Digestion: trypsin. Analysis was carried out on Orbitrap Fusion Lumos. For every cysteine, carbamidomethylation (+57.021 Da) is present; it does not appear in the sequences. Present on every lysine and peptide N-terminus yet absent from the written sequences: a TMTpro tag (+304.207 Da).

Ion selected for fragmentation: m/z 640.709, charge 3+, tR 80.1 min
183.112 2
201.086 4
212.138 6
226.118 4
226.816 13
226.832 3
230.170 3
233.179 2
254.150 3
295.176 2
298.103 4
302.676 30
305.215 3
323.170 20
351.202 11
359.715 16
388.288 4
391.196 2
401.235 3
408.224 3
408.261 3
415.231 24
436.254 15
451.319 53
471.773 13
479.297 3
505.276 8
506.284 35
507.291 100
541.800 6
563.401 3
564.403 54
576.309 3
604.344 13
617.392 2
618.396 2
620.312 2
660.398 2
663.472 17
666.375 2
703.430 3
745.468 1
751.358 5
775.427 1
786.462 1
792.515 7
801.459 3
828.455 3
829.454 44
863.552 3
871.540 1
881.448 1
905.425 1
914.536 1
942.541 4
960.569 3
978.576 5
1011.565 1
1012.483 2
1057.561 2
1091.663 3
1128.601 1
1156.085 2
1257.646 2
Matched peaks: 451.32 -> y1 | 564.40 -> y2 | 663.47 -> y3 | 792.52 -> y4 | 863.55 -> y5 | 978.58 -> y6 | 1091.66 -> y7 | 436.25 -> b1 | 507.29 -> b2 | 604.34 -> b3 | 829.45 -> b5 | 942.54 -> b6 | 1057.56 -> b7 | 1128.60 -> b8 | 1257.65 -> b9 | 960.57 -> y6-H2O | 408.26 -> a1 | 479.30 -> a2 | 801.46 -> a5 | 201.09 -> AE internal | 226.12 -> PQ internal | 323.17 -> PPQ internal | 305.22 -> whole tag
Suggested sequence: MAPPQIS[Formyl]AEVLK (confidence 0.90)
Modified residues: formylation on S7 | Formula: C74[13C]14H148N16[15N]4O24S | Calculated mass: 1919.1047 Da | Matched intensity: 61% | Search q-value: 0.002 | Observed mass: 1919.105 Da